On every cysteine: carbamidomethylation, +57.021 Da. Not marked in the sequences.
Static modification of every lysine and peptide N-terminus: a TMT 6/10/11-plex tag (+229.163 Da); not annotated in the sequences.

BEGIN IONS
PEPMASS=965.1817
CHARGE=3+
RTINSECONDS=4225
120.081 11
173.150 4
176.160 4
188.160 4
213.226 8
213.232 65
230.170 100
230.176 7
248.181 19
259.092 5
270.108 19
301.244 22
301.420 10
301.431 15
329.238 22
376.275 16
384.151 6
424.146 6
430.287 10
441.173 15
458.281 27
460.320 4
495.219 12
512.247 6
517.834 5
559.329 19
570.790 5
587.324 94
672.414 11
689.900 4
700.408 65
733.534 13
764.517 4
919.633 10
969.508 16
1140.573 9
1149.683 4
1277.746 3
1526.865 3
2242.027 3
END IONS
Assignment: VEELPGDNGVEFTQDDSVKK
Confidence: 99%
Modified residues: only the fixed ones
Precursor error: -3.2 ppm
Explained intensity: 74%
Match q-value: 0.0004
Protein match: F-box only protein 2 (Fbxo2, Q80UW2)
Observed mass: 2892.523 Da
Order not fixed by the main ion series: P5-D7, N8-G9, V10-F12, S17-V18
Explained peaks: 230.170 = tag ion | 587.324 = b_3 | 700.408 = b_4 | 458.281 = b_2 | 301.244 = a_1 | 329.238 = b_1 | 270.108 = int PGD | 559.329 = a_3 | 376.275 = y_1 | 969.508 = b_7 | 441.173 = int PGDNG | 733.534 = y_2 | 672.414 = a_4 | 120.081 = F immonium | 430.287 = a_2 | 919.633 = y_4 | 1140.573 = b_9 | 384.151 = int PGDN | 517.834 = y_5^2 | 259.092 = int EE | 1149.683 = y_6 | 460.320 = y_4^2 | 689.900 = y_8^2 | 1277.746 = y_7

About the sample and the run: Biological source: Mus musculus. Hippocampus extracted with RIPA; insoluble pellet in 8 M urea/2% SDS, in-gel digestion, TMT labeling, basic pH RP-HPLC into 80 fractions, 2.5 h C18 nanoLC gradient, Q Exactive HF data-dependent MS/MS. The protein sample was treated with trypsin for digestion. Fragmentation: HCD; instrument: Q Exactive HF.